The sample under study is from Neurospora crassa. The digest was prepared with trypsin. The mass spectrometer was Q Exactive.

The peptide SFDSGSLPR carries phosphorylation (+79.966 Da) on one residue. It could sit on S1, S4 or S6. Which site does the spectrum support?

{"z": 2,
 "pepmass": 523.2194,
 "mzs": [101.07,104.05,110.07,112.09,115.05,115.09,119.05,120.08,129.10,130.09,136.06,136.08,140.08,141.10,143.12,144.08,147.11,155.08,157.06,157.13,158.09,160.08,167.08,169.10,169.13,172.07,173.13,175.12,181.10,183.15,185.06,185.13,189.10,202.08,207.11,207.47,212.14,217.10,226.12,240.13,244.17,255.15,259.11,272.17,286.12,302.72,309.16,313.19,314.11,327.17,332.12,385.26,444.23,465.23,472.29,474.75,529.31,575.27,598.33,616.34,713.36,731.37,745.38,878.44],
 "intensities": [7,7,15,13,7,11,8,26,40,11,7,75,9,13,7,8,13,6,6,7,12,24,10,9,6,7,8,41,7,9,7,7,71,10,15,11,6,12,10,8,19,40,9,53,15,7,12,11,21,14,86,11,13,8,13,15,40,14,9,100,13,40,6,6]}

The observation of y6 at 616.34, y7 at 731.37 and y8 at 878.44 is consistent with S1 and inconsistent with S4. Looking at y5 at 529.31, y6 at 616.34 and y7 at 731.37, the match is with S1, not with S6. The residue carrying it is S1: S[+79.9663]FDSGSLPR.

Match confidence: 0.99
Peak annotations: y1 (175.12) | y2 (272.17) | y3 (385.26) | y4 (472.29) | y5 (529.31) | y6 (616.34) | y7 (731.37) | y8 (878.44) | y1-NH3 (158.09) | y2-NH3 (255.15) | y6-H2O (598.33) | y7-H2O (713.36) | b2-H3PO4 (217.10) | b3-H3PO4 (332.12) | imm R-NH3 (112.09) | imm F (120.08)